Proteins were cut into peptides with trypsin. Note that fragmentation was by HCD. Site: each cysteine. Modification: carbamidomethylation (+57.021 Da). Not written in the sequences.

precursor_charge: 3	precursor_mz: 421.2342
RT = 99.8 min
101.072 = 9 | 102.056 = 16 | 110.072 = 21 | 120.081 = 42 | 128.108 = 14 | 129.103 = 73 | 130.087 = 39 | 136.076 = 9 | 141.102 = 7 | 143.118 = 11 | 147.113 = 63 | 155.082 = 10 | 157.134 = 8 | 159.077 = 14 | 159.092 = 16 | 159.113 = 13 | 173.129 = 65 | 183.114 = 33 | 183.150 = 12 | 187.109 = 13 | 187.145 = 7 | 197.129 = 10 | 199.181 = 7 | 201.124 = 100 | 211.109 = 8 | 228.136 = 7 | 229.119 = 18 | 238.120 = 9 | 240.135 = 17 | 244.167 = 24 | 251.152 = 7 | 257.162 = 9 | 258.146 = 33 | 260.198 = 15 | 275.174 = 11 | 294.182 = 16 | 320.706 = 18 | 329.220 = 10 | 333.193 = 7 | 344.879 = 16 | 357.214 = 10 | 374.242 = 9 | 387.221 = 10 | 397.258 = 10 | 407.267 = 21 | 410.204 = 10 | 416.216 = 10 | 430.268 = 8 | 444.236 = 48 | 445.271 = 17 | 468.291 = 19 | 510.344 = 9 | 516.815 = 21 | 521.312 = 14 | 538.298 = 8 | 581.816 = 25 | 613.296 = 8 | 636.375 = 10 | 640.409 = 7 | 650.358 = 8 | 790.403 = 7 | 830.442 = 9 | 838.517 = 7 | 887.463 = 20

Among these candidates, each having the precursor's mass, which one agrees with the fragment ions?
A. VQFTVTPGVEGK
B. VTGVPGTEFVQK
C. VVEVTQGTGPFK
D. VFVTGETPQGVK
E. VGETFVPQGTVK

(B)

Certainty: almost certain
Interpreted peaks: y1 +K at 147.11; y2 +Q at 275.17; y3 +V at 374.24; y4 +F at 521.31; y5 +E at 650.36; y11 2+ at 581.82; b2 +VT at 201.12; b3 +G at 258.15; b4 +V at 357.21; y1-H2O at 129.10; y1-NH3 at 130.09; y2-H2O at 257.16; y7-H2O at 790.40; y8-H2O at 887.46; y8-H2O 2+ at 444.24; b2-H2O at 183.11; b3-H2O at 240.14; a2 at 173.13; a4 at 329.22; internal PG at 155.08; internal TG at 159.08; internal VP at 197.13; internal VQ at 228.14; immonium Q at 101.07; immonium E at 102.06; immonium F at 120.08